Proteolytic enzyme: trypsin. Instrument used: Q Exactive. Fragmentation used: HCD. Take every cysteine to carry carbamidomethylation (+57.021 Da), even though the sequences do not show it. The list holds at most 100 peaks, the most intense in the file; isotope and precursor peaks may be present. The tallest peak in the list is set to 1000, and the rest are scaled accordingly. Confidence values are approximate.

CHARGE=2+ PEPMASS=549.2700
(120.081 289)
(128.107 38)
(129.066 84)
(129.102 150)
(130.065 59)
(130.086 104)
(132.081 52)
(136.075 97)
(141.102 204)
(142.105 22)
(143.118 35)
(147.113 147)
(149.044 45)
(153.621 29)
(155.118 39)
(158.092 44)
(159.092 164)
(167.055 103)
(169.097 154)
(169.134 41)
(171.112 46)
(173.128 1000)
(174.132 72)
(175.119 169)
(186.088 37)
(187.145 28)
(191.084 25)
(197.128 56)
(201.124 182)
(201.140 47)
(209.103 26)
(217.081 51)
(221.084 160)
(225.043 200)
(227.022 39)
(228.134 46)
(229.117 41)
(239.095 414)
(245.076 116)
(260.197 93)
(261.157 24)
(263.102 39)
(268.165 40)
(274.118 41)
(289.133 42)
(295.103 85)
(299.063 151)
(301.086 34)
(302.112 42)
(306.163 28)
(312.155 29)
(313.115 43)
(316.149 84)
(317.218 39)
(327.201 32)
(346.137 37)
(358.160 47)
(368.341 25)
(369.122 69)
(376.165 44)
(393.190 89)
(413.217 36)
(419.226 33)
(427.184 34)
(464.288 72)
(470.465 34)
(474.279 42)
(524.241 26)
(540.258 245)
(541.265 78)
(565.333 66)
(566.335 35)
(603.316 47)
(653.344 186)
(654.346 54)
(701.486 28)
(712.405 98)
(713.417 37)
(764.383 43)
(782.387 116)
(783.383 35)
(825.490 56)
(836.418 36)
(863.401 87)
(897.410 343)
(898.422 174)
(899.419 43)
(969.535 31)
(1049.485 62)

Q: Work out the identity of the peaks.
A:
m/z 120.08: Imm-F
m/z 158.09: y1-NH3
m/z 173.13: a2
m/z 174.13: a2 isotope
m/z 175.12: y1
m/z 201.12: b2
m/z 289.13: y2-NH3
m/z 306.16: y2
m/z 316.15: b3
m/z 358.16: int. LDE
m/z 376.17: y3-NH3
m/z 393.19: y3
m/z 427.18: b4-H2O
m/z 540.26: y4
m/z 541.27: y4 isotope
m/z 653.34: y5
m/z 654.35: y5 isotope
m/z 764.38: y6-H2O
m/z 782.39: y6
m/z 897.41: y7

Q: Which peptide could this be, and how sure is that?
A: SLDELFSMR - 0.99

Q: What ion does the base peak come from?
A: That peak, m/z 173.128, is a2: the first 2 residues (SL), charge 1+, minus CO.

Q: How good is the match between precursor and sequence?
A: By calculation the m/z is 549.2684, which means an error of +2.9 ppm.